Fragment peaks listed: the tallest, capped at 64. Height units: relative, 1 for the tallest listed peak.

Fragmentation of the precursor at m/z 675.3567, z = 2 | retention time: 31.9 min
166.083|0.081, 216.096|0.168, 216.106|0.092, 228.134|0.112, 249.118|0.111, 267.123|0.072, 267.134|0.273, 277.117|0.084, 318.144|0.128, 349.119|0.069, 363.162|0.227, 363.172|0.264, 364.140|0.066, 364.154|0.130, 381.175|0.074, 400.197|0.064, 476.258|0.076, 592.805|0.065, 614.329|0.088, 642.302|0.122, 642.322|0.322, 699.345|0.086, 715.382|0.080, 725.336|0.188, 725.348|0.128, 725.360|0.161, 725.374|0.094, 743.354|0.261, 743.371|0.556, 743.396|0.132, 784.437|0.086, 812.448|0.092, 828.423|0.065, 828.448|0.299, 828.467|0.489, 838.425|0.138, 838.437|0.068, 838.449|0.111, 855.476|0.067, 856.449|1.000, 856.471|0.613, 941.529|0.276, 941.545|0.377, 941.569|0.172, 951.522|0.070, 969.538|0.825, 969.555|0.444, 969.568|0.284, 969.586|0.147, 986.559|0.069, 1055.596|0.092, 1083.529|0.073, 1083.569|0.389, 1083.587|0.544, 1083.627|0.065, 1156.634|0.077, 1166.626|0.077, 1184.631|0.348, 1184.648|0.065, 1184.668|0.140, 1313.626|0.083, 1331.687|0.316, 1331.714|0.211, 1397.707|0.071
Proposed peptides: {"ERNIETIINTF": "very strong"}
PTMs: none
Chemical formula: C59H96N16O20
Calculated monoisotopic mass: 1348.6987 Da
Precursor error: +0.1 ppm
Explained intensity: 43%
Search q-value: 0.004
Protein's organism: Homo sapiens
Observed mass: 1348.699 Da
Order not shown by the fragments: E1-N3, I4-E5
Matched peaks: 166.083 -> y1 +F, 267.134 -> y2 +T, 381.175 -> y3 +N, 400.197 -> b3 +ERN, 642.322 -> b5 +IE, 743.371 -> b6 +T, 856.449 -> b7 +I, 969.538 -> b8 +I, 1083.587 -> b9 +N, 1184.631 -> b10 +T, 363.162 -> y3-H2O, 364.154 -> y3-NH3, 476.258 -> y4-H2O, 725.360 -> b6-H2O, 838.437 -> b7-H2O, 951.522 -> b8-H2O, 1166.626 -> b10-H2O, 614.329 -> a5, 941.545 -> a8, 1156.634 -> a10

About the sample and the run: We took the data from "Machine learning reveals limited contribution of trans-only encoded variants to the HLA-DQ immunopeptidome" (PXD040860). The specimen is from Homo sapiens. Sample conditions: run type: fraction series; strain: IHW09084; material: HLA-homozygous B lymphoblastoid cells; medium: RPMI with 15% fetal bovine serum and sodium pyruvate; extract: HLA-DQ-bound peptides (SPVL3 antibody affinity eluate); fraction: RP-HPLC fraction 16. The experiment did not involve protease digestion of the sample. MS used: TripleTOF 5600.